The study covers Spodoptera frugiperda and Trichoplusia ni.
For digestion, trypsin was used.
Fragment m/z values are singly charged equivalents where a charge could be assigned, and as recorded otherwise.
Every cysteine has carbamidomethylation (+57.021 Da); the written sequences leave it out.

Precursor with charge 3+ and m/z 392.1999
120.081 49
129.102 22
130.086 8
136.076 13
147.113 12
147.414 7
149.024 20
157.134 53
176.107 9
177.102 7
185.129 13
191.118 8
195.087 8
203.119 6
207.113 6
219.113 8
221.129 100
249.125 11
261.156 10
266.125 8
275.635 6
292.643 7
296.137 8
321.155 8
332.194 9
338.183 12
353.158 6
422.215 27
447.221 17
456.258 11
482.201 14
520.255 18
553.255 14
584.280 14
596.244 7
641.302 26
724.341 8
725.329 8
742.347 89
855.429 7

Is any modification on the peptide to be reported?
No, none to report.

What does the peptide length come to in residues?
Peptide length = 11 residues.

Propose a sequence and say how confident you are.
TFAITGHGENK (near certain, 99%)

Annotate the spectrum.
ion	m/z
a2	221.13
y7	742.35
AI-CO internal	157.13
imm. F	120.08
y6	641.30
y1-H2O	129.10
y4	447.22
y5	584.28
AI internal	185.13
y1	147.11
b2	249.13
y2	261.16
y1-NH3	130.09
GH internal	195.09
FA internal	219.11
FA-CO internal	191.12
TGH internal	296.14
y6 2+	321.16
y7-NH3	725.33
y7-H2O	724.34
y8	855.43
y5 2+	292.64
TGHG internal	353.16